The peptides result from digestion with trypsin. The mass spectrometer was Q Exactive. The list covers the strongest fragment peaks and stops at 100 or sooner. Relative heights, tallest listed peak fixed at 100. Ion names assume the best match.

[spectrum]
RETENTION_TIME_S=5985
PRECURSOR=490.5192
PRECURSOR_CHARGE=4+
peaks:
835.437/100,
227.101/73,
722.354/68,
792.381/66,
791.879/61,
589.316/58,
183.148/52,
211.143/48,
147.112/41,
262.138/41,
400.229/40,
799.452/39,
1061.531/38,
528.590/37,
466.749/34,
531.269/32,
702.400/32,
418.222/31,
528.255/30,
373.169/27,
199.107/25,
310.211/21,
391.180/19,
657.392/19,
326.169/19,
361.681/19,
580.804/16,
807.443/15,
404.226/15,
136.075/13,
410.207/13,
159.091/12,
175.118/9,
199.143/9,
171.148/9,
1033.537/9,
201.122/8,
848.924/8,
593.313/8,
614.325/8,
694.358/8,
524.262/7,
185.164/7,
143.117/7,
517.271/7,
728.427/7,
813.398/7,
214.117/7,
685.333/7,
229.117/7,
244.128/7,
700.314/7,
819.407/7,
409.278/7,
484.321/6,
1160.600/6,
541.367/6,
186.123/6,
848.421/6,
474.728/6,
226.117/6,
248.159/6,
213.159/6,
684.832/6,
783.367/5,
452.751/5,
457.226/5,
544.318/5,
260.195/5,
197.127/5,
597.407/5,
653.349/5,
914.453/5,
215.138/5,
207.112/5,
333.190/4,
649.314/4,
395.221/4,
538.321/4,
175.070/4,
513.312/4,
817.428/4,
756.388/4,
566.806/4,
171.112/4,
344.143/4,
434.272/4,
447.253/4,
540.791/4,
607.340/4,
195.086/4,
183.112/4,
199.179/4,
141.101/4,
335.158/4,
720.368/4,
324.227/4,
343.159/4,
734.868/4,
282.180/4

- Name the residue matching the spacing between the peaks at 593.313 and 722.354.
  Gap of 129.041 observed, consistent with residue mass 129.043 for glutamate (E).

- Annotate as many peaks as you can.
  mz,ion
147.112,y1 +K
262.138,y2 +D
391.180,y3 +E
589.316,y5 +VV
702.400,y6 +L
799.452,y7 +P
400.229,y7^2
195.086,b2 +GH
593.313,b5 +RIE
722.354,b6 +E
361.681,b6^2
835.437,b7 +I
418.222,b7^2
466.749,b8^2 +P
1061.531,b9 +E
531.269,b9^2
1160.600,b10 +V
580.804,b10^2
244.128,y2-H2O
373.169,y3-H2O
817.428,b7-H2O
694.358,a6
807.443,a7
1033.537,a9
171.148,int VV-CO
183.148,int IP-CO
185.164,int LV-CO
197.127,int VP
199.107,int PE-CO
199.143,int VV
201.122,int EV-CO
211.143,int IP
213.159,int LV
227.101,int PE
229.117,int EV
310.211,int VPL
326.169,int PEV
344.143,int VED
409.278,int VPLV
538.321,int PLVVE
653.349,int PLVVED

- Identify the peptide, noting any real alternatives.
  GHRIEEIPEVPLVVEDK (0.99)

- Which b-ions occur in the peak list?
  b2, b5, b6, b7, b8, b9 and b10.